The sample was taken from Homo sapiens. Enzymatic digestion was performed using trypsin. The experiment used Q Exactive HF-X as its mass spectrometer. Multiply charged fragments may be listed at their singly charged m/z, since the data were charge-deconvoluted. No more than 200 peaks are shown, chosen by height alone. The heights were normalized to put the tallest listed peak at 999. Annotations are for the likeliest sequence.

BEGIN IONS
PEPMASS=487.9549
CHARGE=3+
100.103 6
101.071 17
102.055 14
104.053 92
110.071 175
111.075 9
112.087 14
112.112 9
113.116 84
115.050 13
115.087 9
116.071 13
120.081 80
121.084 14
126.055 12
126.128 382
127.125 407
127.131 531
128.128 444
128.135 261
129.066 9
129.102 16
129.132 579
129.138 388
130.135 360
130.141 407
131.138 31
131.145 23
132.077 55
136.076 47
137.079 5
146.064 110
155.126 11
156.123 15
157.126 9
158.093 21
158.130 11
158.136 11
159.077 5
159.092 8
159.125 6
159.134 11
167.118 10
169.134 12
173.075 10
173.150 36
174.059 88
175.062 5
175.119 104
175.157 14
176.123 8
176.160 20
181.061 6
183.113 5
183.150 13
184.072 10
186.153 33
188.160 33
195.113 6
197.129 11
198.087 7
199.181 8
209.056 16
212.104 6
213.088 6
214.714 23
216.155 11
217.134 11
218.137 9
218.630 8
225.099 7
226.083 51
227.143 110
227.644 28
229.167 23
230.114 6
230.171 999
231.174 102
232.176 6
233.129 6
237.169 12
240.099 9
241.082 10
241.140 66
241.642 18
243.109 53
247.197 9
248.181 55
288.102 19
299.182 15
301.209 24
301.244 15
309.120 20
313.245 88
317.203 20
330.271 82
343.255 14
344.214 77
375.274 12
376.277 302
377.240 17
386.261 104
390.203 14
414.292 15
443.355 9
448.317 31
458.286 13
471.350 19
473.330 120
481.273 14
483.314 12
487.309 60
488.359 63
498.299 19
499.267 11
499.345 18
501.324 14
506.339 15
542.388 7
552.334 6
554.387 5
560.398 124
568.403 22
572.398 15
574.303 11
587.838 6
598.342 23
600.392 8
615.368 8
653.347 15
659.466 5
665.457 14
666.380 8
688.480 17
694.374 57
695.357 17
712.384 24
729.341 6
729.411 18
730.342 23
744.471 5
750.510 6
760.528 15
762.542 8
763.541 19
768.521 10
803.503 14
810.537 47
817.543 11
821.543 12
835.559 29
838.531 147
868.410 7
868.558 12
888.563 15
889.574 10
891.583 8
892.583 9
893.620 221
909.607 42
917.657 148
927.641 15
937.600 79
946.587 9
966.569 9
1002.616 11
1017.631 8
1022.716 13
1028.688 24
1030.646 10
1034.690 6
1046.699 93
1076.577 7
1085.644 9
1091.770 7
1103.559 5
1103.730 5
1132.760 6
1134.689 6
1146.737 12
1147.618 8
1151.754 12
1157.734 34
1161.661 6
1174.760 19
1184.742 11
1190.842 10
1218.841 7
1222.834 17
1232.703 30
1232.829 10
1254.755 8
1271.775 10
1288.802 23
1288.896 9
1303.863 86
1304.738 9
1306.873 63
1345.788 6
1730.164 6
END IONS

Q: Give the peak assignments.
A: {"101.071": "immonium Q", "102.055": "immonium E", "104.053": "immonium M", "126.128": "reporter ion", "127.125": "reporter ion", "127.131": "reporter ion", "128.128": "reporter ion", "128.135": "reporter ion", "129.132": "reporter ion", "129.138": "reporter ion", "130.135": "reporter ion", "130.141": "reporter ion", "131.138": "reporter ion", "131.145": "reporter ion", "146.064": "a1", "174.059": "b1", "175.062": "b1 iso1", "230.171": "whole tag", "231.174": "whole tag iso1", "232.176": "whole tag iso2", "288.102": "b2", "376.277": "y1", "499.267": "b6-H2O++", "542.388": "y3-H2O", "560.398": "y3", "600.392": "int. EK(+229.16)L", "615.368": "int. QEK(+229.16)", "729.411": "int. NQEK(+229.16)", "917.657": "y4", "1028.688": "y5-H2O", "1046.699": "y5", "1157.734": "y6-NH3", "1174.760": "y6", "1271.775": "y7-NH3", "1288.802": "y7"}

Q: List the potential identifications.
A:
  (+42.01)-MNQEK(+229.16)LAK(+229.16) [99%]

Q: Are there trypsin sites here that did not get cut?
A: Count: 1. Location: after K5.

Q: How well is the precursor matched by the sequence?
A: That is an error of +0.1 ppm, since the calculated m/z is 487.9548.